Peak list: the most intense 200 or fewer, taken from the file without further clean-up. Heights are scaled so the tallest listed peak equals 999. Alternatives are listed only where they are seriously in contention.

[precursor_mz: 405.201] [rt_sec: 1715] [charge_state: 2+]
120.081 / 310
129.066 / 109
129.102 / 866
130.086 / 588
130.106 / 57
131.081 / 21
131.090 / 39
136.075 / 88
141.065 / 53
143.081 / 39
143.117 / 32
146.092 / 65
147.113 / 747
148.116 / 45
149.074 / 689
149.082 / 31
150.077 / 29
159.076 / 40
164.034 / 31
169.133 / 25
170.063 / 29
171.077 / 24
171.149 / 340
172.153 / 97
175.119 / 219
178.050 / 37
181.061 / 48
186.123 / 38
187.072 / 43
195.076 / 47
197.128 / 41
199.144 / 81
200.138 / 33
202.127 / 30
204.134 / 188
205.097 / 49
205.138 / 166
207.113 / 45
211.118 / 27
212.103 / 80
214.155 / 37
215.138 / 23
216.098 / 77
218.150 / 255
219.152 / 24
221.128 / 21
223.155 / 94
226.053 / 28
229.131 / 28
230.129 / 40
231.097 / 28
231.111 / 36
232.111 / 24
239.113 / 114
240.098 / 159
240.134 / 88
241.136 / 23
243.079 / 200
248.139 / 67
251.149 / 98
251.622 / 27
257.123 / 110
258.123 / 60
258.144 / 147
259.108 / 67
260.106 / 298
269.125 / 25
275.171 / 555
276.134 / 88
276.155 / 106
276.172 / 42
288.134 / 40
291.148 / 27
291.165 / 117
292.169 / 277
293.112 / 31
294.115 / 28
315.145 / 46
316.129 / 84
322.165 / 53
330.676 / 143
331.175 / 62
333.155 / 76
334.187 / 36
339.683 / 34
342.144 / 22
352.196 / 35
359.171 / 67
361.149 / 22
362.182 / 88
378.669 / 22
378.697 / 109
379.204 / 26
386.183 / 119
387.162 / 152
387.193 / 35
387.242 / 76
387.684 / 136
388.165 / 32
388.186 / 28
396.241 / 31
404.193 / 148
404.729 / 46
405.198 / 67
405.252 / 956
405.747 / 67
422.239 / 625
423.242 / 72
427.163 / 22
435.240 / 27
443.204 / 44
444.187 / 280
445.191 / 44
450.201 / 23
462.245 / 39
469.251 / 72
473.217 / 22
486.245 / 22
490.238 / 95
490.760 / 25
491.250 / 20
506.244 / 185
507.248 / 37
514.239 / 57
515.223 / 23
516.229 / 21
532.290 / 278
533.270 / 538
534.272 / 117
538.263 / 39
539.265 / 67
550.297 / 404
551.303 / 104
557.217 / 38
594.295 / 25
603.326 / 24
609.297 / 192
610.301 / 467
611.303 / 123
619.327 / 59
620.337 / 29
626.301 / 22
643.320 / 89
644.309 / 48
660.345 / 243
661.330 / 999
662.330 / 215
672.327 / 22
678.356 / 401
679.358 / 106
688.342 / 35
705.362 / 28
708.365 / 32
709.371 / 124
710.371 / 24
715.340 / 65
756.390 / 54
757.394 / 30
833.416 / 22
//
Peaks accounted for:
120.08 imm. F
129.07 internal GA
129.10 y1-H2O+
130.09 y1-NH3+
130.11 y1-H2O+ 13C
131.09 y1-NH3+ 13C
147.11 y1+
148.12 y1+ 13C
200.14 y2-H2O+
205.10 internal FG
218.15 y2+
219.15 y2+ 13C
229.13 internal QQ-CO
232.11 a2+
243.08 b2-NH3+
248.14 internal QF-CO
257.12 internal QQ
258.14 y3-NH3+
260.11 b2+
275.17 y3+
276.13 internal QF
276.17 y3+ 13C
333.16 internal QFG
339.68 y6++
404.19 internal QQF
405.20 internal QQF 13C
422.24 y4+
423.24 y4+ 13C
533.27 y5-NH3+
534.27 y5-NH3+ 13C
550.30 y5+
551.30 y5+ 13C
661.33 y6-NH3+
662.33 y6-NH3+ 13C
678.36 y6+
679.36 y6+ 13C
Candidates:
#1 MQQFGAK (confidence 99%)
Modified residues: none
Monoisotopic mass: 808.3902 Da
Bond coverage: 6 of 6
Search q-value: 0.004
Measured neutral mass: 808.387 Da
Order taken from the database: none

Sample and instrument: The sample under study is from Marchantia polymorpha. Peptides were generated by digestion with trypsin. Instrument = Orbitrap Exploris 480; fragmentation = HCD.